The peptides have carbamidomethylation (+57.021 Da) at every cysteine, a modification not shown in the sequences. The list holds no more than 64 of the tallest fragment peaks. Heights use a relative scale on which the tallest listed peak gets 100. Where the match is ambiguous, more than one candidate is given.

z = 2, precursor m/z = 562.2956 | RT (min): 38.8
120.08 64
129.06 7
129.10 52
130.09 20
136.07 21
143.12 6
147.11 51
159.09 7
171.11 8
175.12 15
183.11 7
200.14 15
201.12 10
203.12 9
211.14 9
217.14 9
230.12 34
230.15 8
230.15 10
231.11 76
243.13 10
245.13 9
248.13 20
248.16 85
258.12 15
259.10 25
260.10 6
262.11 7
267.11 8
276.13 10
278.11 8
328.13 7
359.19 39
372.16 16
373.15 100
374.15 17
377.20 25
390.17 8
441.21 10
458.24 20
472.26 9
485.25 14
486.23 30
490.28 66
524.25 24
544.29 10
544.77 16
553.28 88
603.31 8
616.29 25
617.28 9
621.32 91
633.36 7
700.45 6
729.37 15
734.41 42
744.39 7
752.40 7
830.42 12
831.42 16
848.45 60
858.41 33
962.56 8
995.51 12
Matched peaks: {"147.11": "y(1)", "248.16": "y(2)", "377.20": "y(3)", "490.28": "y(4)", "621.32": "y(5)", "734.41": "y(6)", "848.45": "y(7)", "995.51": "y(8)", "276.13": "b(2)", "390.17": "b(3)", "129.10": "y(1)-H2O", "130.09": "y(1)-NH3", "230.15": "y(2)-H2O", "359.19": "y(3)-H2O", "603.31": "y(5)-H2O", "831.42": "y(7)-NH3", "258.12": "b(2)-H2O", "259.10": "b(2)-NH3", "372.16": "b(3)-H2O", "373.15": "b(3)-NH3", "485.25": "b(4)-H2O", "486.23": "b(4)-NH3", "616.29": "b(5)-H2O", "729.37": "b(6)-H2O", "858.41": "b(7)-H2O", "248.13": "a(2)", "553.28": "prec-H2O²⁺", "217.14": "internal LM-CO", "243.13": "internal LE", "245.13": "internal LM", "262.11": "internal FN", "120.08": "imm. F"}
Putative peptide: QFNLMLETK (almost certain)
PTMs: none
Theoretical neutral mass: 1122.5743 Da
Intensity explained: 72%
Bond coverage: 8 of 8
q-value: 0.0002
Precursor neutral mass: 1122.577 Da

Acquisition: Cleaved with trypsin. The peptide ions were fragmented by HCD; the mass spectrometer was Orbitrap Exploris 480.